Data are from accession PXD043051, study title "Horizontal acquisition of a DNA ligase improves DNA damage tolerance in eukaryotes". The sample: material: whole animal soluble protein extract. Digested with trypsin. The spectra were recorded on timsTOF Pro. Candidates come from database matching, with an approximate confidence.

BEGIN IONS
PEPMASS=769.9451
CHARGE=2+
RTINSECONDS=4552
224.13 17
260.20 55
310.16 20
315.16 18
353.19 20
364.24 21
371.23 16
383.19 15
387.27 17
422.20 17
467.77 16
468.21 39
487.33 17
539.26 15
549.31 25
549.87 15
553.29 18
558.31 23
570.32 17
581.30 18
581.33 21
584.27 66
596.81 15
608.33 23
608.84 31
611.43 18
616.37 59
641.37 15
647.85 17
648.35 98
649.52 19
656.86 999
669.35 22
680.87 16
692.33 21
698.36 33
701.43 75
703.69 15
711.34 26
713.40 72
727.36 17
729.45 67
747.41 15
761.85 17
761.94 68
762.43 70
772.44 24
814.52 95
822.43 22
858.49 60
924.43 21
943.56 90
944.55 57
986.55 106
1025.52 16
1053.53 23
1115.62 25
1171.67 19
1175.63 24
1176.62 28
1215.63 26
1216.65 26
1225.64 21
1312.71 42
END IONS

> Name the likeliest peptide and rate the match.
LLPTQQELENLIK
Chance of being right: 0.99

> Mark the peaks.
260.20,y2
487.33,y4
616.37,y5
729.45,y6
858.49,y7
986.55,y8
608.33,y10²⁺
1312.71,y11
656.86,y11²⁺
713.40,y12²⁺
647.85,y11-H2O²⁺
648.35,y11-NH3²⁺
584.27,int. PTQQE
608.84,y10²⁺ iso1